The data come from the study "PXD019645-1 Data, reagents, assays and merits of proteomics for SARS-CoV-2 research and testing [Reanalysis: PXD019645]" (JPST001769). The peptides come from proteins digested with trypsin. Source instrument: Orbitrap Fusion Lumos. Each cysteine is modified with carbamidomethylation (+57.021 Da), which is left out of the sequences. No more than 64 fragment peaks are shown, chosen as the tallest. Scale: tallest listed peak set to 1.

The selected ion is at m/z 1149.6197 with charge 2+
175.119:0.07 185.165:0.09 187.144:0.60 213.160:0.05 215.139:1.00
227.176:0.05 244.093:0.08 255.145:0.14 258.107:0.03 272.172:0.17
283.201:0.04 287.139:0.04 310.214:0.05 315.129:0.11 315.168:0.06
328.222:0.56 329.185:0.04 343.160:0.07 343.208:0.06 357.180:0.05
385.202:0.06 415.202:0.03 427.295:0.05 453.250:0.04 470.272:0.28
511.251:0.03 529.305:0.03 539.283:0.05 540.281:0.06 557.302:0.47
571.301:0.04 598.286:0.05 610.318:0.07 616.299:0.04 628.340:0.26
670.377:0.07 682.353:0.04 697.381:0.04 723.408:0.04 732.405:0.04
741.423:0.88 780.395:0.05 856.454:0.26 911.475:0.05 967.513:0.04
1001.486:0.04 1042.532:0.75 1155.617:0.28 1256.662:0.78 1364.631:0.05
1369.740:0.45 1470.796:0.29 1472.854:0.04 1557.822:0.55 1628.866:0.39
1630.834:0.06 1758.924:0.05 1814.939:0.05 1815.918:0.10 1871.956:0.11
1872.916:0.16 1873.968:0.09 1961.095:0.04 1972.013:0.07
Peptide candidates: {"TLIVGGEASTLTIWDLASPTPR": "confident, 99%"}
Mods: none | Chemical formula: C103H168N26O33 | Monoisotopic mass: 2297.2267 Da | Precursor error: -0.8 ppm | Intensity explained: 86% | Cleavages seen: 18 of 21
Peak labels: y1 at 175.119, int. IV-CO at 185.165, a2 at 187.144, int. IV at 213.160, b2 at 215.139, int. LI at 227.176, int. GGE at 244.093, y2-NH3 at 255.145, int. GEA at 258.107, y2 at 272.172, b3-H2O at 310.214, int. GGEA at 315.129, b3 at 328.222, int. VGGE at 343.160, int. ASPT at 357.180, b4 at 427.295, y4-NH3 at 453.250, y4 at 470.272, y5-NH3 at 540.281, y5 at 557.302, y6 at 628.340, b7 at 670.377, b8-H2O at 723.408, b8 at 741.423, y8 at 856.454, b10-H2O at 911.475, y9 at 1042.532, y10 at 1155.617, y11 at 1256.662, y12 at 1369.740, y13 at 1470.796, b15 at 1557.822, y15 at 1628.866, y17 at 1814.939, y18 at 1871.956